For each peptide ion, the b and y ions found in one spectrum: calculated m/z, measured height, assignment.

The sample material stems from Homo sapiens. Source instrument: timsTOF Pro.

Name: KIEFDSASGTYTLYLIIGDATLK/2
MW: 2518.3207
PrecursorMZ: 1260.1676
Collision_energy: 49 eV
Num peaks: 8
432.282 47 y4
633.324 83 b5
717.414 29 y7
791.393 100 b7
830.498 63 y8
878.425 69 b8
1106.646 36 y10
1320.777 9 y12

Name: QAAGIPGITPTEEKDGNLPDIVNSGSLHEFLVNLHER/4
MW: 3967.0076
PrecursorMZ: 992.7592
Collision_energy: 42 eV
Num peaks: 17
271.140 76 b3
328.162 83 b4
441.220 66 y3
441.246 57 b5
595.320 47 b7
647.339 100 y10(2+)
668.347 58 y5
703.881 30 y11(2+)
708.404 52 b8
819.423 57 y14(2+)
982.521 94 y17(2+)
1027.568 62 y8
1088.561 52 y19(2+)
1145.103 70 y20(2+)
1156.611 61 y9
1230.635 45 y22(2+)
1293.670 42 y10

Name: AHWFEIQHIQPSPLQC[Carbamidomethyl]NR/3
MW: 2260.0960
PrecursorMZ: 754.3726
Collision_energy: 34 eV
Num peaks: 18
209.103 44 b2
289.162 60 y2
395.183 36 b3
525.251 100 b8(2+)
542.251 46 b4
581.793 51 b9(2+)
645.823 43 b10(2+)
671.294 31 b5
784.378 42 b6
787.388 34 y6
795.912 45 y13(2+)
874.420 31 y7
912.436 45 b7
933.968 35 y15(2+)
971.473 41 y8
1027.007 44 y16(2+)
1099.531 27 y9
1212.615 6 y10

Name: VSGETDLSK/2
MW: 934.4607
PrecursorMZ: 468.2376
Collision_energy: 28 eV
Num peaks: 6
347.229 31 y3
462.256 21 y4
563.304 33 y5
692.346 40 y6
749.368 100 y7
836.400 22 y8

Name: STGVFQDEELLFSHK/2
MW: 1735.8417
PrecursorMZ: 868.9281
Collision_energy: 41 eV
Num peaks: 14
345.177 68 b4
371.204 100 y3
492.245 93 b5
518.272 87 y4
620.304 39 b6
735.331 60 b7
744.440 73 y6
864.373 61 b8
873.483 93 y7
1002.525 50 y8
1117.552 44 y9
1245.611 44 y10
1392.679 54 y11
1590.743 23 b14

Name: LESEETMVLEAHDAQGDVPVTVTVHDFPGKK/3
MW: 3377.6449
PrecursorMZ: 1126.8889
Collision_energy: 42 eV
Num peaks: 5
691.377 44 y6
712.898 76 y13(2+)
762.433 82 y14(2+)
828.436 41 y7
1424.790 100 y13

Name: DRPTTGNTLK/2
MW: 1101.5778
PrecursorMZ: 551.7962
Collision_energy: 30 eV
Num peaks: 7
571.283 58 b5
628.305 100 b6
734.404 46 y7
742.348 62 b7
831.457 20 y8
843.396 69 b8
956.480 26 b9

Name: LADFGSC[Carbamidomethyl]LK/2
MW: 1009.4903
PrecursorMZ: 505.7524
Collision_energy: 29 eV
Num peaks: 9
260.197 22 y2
300.155 13 b3
420.228 22 y3
507.260 21 y4
564.281 56 y5
711.349 83 y6
751.308 15 b7
826.376 100 y7
897.413 30 y8

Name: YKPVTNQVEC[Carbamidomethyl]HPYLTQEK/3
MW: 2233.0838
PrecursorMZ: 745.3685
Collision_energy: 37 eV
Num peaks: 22
292.166 45 b2
404.214 39 y3
439.735 72 y7(2+)
488.287 54 b4
505.262 35 y4
508.264 29 y8(2+)
589.334 33 b5
618.346 59 y5
678.822 36 b11(2+)
702.335 51 y11(2+)
766.364 38 y12(2+)
781.409 62 y6
823.386 46 y13(2+)
873.909 46 y14(2+)
878.462 82 y7
923.444 47 y15(2+)
971.970 100 y16(2+)
1015.521 33 y8
1175.551 34 y9
1219.578 30 b10
1304.594 15 y10
1403.662 31 y11

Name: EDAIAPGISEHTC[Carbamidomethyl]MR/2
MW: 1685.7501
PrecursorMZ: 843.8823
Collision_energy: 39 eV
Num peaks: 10
245.077 100 b2
316.114 59 b3
429.198 83 b4
500.235 82 b5
704.297 65 y5
767.393 78 b8
833.339 61 y6
920.371 76 y7
1187.530 63 y10
1258.567 70 y11

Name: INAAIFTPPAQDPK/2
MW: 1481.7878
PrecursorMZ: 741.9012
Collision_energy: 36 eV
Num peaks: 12
228.134 38 b2
370.208 70 b4
483.293 64 b5
630.361 78 b6
655.341 36 y6
731.409 66 b7
752.394 100 y7
853.441 56 y8
1000.510 77 y9
1113.594 27 y10
1124.610 31 b11
1184.631 22 y11